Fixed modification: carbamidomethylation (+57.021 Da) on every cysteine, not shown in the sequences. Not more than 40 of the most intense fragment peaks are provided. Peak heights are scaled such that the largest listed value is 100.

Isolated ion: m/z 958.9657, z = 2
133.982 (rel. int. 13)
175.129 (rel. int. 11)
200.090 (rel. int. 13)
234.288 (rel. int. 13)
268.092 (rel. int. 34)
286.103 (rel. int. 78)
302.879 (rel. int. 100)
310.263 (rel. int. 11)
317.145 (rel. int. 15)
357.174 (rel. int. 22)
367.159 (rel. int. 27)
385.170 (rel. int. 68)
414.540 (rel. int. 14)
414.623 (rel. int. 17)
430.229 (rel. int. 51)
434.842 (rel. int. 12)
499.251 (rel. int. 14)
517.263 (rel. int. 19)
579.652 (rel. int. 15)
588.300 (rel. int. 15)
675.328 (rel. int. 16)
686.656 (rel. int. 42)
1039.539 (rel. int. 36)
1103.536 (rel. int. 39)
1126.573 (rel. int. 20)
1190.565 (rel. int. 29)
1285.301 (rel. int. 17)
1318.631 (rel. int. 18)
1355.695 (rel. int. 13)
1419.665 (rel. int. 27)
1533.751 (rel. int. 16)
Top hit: [Acetyl]-ENVLTQSPAIM[Oxidation]SASPGEK
Probability correct: 99%
Mods: acetylation on the N-terminus and oxidation on M11 | Molecular formula: C80H133N21O31S | Precursor error: -1.5 ppm | Intensity explained: 63% | Precursor neutral mass: 1915.917 Da
Identified fragments: 268.092 [b2-18], 286.103 [b2], 317.145 [int. TQS], 357.174 [a3], 367.159 [b3-18], 385.170 [b3], 430.229 [y4], 499.251 [y5-18], 517.263 [y5], 588.300 [y6], 675.328 [y7], 1039.539 [y11-64], 1103.536 [y11], 1126.573 [y12-64], 1190.565 [y12], 1318.631 [y13], 1419.665 [y14]

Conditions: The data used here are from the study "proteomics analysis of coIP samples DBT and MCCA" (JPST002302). Sample organism: Mus musculus. The digestion used trypsin. Instrument: Q Exactive, HCD.